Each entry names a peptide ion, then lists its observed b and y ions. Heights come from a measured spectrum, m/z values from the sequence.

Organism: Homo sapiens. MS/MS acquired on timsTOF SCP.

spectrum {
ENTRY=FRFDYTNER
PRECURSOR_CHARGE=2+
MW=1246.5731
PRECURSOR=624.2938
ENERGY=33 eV
304.177 ... 62 <b2>; 418.204 ... 63 <y3>; 519.252 ... 29 <y4>
566.272 ... 78 <b4>; 682.315 ... 100 <y5>; 729.336 ... 6 <b5>
797.342 ... 14 <y6>; 830.383 ... 36 <b6>; 944.411 ... 36 <y7>
944.426 ... 17 <b7>; 1073.469 ... 27 <b8>
}

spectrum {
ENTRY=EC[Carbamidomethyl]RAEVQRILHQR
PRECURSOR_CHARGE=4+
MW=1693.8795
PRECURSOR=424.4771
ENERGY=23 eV
303.178 ... 79 <y2>; 440.236 ... 78 <y3>; 475.786 ... 97 <y7(2+)>
515.248 ... 65 <b8(2+)>; 517.219 ... 69 <b4>; 525.320 ... 100 <y8(2+)>
553.320 ... 51 <y4>; 571.790 ... 91 <b9(2+)>; 628.332 ... 28 <b10(2+)>
666.405 ... 16 <y5>
}

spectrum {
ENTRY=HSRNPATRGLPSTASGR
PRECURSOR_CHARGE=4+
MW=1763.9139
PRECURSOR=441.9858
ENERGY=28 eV
225.098 ... 20 <b2>; 319.172 ... 83 <y3>; 338.175 ... 84 <y7(2+)>
390.210 ... 73 <y4>; 491.257 ... 38 <y5>; 545.797 ... 100 <b10(2+)>
578.289 ... 43 <y6>; 635.847 ... 42 <y13(2+)>; 637.839 ... 68 <b12(2+)>
675.342 ... 22 <y7>
}

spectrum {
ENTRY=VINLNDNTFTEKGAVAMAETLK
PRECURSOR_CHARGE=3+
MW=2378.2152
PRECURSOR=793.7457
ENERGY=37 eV
213.160 ... 39 <b2>; 260.197 ... 15 <y2>; 327.203 ... 100 <b3>
361.245 ... 31 <y3>; 382.205 ... 21 <y7(2+)>; 440.287 ... 18 <b4>
467.257 ... 24 <y9(2+)>; 490.287 ... 33 <y4>; 554.330 ... 29 <b5>
559.816 ... 24 <y11(2+)>; 561.324 ... 23 <y5>; 624.337 ... 30 <y12(2+)>
669.357 ... 23 <b6>; 692.365 ... 26 <y6>; 748.395 ... 20 <y14(2+)>
759.383 ... 31 <b14(2+)>; 763.402 ... 28 <y7>; 798.919 ... 35 <y15(2+)>
855.940 ... 28 <y16(2+)>; 862.470 ... 22 <y8>; 884.447 ... 12 <b8>
913.454 ... 33 <y17(2+)>; 933.507 ... 25 <y9>; 945.475 ... 28 <b18(2+)>
970.475 ... 20 <y18(2+)>; 990.529 ... 22 <y10>; 1027.017 ... 24 <y19(2+)>
1084.039 ... 39 <y20(2+)>; 1117.062 ... 19 <b21(2+)>; 1118.624 ... 31 <y11>
1348.714 ... 11 <y13>
}

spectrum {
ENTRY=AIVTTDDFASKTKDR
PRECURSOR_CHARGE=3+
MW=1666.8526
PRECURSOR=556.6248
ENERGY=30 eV
418.241 ... 54 <y3>; 476.764 ... 52 <y8(2+)>; 519.289 ... 68 <y4>
575.293 ... 41 <b11(2+)>; 591.791 ... 100 <y10(2+)>; 601.319 ... 29 <b6>
642.315 ... 29 <y11(2+)>; 647.383 ... 23 <y5>; 692.839 ... 62 <y12(2+)>
716.346 ... 22 <b7>; 734.416 ... 46 <y6>; 742.373 ... 61 <y13(2+)>
805.453 ... 21 <y7>; 863.415 ... 17 <b8>; 952.521 ... 39 <y8>
1067.548 ... 17 <y9>
}

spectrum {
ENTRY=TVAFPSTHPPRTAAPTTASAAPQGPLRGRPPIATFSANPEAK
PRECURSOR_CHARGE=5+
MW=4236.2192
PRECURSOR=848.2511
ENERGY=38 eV
201.123 ... 44 <b2>; 272.160 ... 43 <b3>; 347.193 ... 47 <y3>
419.229 ... 47 <b4>; 444.245 ... 42 <y4>; 516.282 ... 80 <b5>
558.288 ... 25 <y5>; 704.361 ... 100 <b7>; 841.420 ... 78 <b8>
1252.672 ... 19 <y25(2+)>
}

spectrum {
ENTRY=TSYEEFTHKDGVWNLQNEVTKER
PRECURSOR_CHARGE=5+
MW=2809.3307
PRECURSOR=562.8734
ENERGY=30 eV
352.150 ... 18 <b3>; 432.257 ... 41 <y3>; 438.233 ... 52 <y7(2+)>
533.304 ... 100 <y4>; 558.804 ... 56 <y9(2+)>; 610.235 ... 44 <b5>
615.826 ... 56 <y10(2+)>; 632.373 ... 24 <y5>; 761.415 ... 37 <y6>
844.424 ... 34 <y14(2+)>; 875.458 ... 76 <y7>; 908.471 ... 28 <y15(2+)>
995.411 ... 14 <b8>; 1003.517 ... 6 <y8>
}

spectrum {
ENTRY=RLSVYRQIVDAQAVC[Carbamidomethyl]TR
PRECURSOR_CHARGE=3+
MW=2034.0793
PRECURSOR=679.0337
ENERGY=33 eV
268.136 ... 47 <y4(2+)>; 388.232 ... 100 <b6(2+)>; 436.197 ... 63 <y3>
452.262 ... 97 <b7(2+)>; 456.293 ... 62 <b4>; 535.266 ... 60 <y4>
566.793 ... 87 <y10(2+)>; 606.303 ... 97 <y5>; 615.851 ... 40 <b10(2+)>
619.356 ... 44 <b5>; 715.399 ... 44 <b12(2+)>; 734.361 ... 48 <y6>
750.918 ... 37 <b13(2+)>; 775.457 ... 23 <b6>; 800.452 ... 45 <b14(2+)>
805.398 ... 43 <y7>; 920.425 ... 44 <y8>; 1019.494 ... 29 <y9>
1260.636 ... 49 <y11>
}

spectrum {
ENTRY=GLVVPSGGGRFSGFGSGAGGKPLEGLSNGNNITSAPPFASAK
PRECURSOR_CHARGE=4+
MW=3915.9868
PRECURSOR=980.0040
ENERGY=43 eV
218.150 ... 78 <y2>; 270.181 ... 88 <b3>; 305.182 ... 82 <y3>
369.250 ... 55 <b4>; 376.219 ... 33 <y4>; 394.719 ... 82 <y8(2+)>
553.334 ... 72 <b6>; 620.340 ... 32 <y6>; 717.393 ... 100 <y7>
788.430 ... 92 <y8>; 873.444 ... 25 <y18(2+)>; 875.462 ... 32 <y9>
916.974 ... 47 <b21(2+)>; 976.510 ... 55 <y10>; 1203.637 ... 59 <y12>
}

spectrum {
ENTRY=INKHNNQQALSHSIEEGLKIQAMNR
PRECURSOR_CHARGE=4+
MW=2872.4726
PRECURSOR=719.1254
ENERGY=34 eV
356.229 ... 34 <b3>; 366.695 ... 70 <y6(2+)>; 420.202 ... 55 <y3>
425.220 ... 46 <b7(2+)>; 430.742 ... 56 <y7(2+)>; 489.249 ... 43 <b8(2+)>
491.239 ... 56 <y4>; 493.288 ... 15 <b4>; 524.768 ... 27 <b9(2+)>
581.310 ... 42 <b10(2+)>; 607.331 ... 54 <b5>; 619.298 ... 49 <y5>
624.826 ... 49 <b11(2+)>; 644.838 ... 49 <y11(2+)>; 693.355 ... 40 <b12(2+)>
701.380 ... 7 <y12(2+)>; 721.374 ... 85 <b6>; 732.382 ... 34 <y6>
744.896 ... 38 <y13(2+)>; 793.413 ... 100 <b14(2+)>; 849.433 ... 64 <b7>
856.941 ... 39 <y15(2+)>; 857.935 ... 20 <b15(2+)>; 860.477 ... 14 <y7>
913.483 ... 54 <y16(2+)>; 922.456 ... 22 <b16(2+)>; 1048.528 ... 29 <b9>
1159.625 ... 6 <y10>; 1248.644 ... 50 <b11>
}